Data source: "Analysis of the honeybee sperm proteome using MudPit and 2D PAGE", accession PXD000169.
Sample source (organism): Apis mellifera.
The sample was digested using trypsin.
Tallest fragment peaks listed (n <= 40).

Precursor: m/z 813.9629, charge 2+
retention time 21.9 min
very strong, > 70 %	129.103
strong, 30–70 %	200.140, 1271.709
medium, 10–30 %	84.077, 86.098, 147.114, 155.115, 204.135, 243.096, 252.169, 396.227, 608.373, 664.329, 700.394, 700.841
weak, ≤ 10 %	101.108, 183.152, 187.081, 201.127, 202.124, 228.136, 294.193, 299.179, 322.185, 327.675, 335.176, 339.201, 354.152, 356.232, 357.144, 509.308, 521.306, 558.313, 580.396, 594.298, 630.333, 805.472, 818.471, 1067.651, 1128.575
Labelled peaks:
- 129.10: y1-H2O
- 200.14: a2
- 1271.71: y12
- 204.14: y2
- 86.10: L/I immonium
- 608.37: int PLGQLV
- 147.11: y1
- 396.23: int PLGQ
- 339.20: b3-NH3
- 101.11: K immonium
- 228.14: b2
- 509.31: int PLGQL
- 356.23: b3
- 335.18: y3
Best hit: NLKPLGQLVSLEMGK [probable]
Mods: none; Elemental formula: C72H127N19O21S; Matched intensity: 59%; Cleavages seen: 5 of 14; Protein's organism: Apis mellifera; Measured neutral mass: 1625.911 Da; Residues the ladder does not order: N1-L2, P4-E12